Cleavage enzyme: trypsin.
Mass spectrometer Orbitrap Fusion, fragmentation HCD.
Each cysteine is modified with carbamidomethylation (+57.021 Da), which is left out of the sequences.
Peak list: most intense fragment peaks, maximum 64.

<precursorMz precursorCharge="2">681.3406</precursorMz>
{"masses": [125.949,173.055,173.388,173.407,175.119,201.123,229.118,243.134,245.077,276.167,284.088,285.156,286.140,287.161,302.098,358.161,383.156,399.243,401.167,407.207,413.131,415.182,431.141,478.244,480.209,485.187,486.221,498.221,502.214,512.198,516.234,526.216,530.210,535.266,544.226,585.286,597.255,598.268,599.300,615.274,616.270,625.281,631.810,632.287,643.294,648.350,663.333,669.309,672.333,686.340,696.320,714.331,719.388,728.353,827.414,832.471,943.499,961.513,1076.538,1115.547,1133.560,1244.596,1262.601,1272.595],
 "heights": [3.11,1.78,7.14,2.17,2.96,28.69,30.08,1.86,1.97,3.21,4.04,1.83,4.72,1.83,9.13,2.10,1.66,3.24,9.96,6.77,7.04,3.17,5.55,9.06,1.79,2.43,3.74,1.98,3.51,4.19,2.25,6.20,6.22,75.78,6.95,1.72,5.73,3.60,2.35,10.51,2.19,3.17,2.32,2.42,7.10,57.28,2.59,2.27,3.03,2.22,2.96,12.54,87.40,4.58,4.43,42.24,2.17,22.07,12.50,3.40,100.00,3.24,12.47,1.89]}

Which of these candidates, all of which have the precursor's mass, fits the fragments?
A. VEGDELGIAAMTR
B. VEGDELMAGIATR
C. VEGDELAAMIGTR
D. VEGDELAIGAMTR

The answer is D. How many b and y ions does each candidate match? 16 for A, 14 for B, 16 for C and 20 for D.

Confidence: confident, 99%
Assignments: 173.055 int. GD, 175.119 y1, 201.123 a2, 229.118 b2, 243.134 int. EL, 245.077 int. DE, 276.167 y2, 284.088 int. EGD-H2O, 286.140 b3, 302.098 int. EGD, 358.161 int. DEL, 383.156 b4-H2O, 401.167 b4, 407.207 y3, 415.182 int. GDEL, 431.141 int. EGDE, 478.244 y4, 502.214 a5, 512.198 b5-H2O, 530.210 b5, 535.266 y5, 625.281 b6-H2O, 631.810 y12++, 643.294 b6, 648.350 y6, 672.333 parent-H2O++, 686.340 a7, 696.320 b7-H2O, 714.331 b7, 719.388 y7, 827.414 b8, 832.471 y8, 943.499 y9-H2O, 961.513 y9, 1076.538 y10, 1115.547 y11-H2O, 1133.560 y11, 1244.596 y12-H2O, 1262.601 y12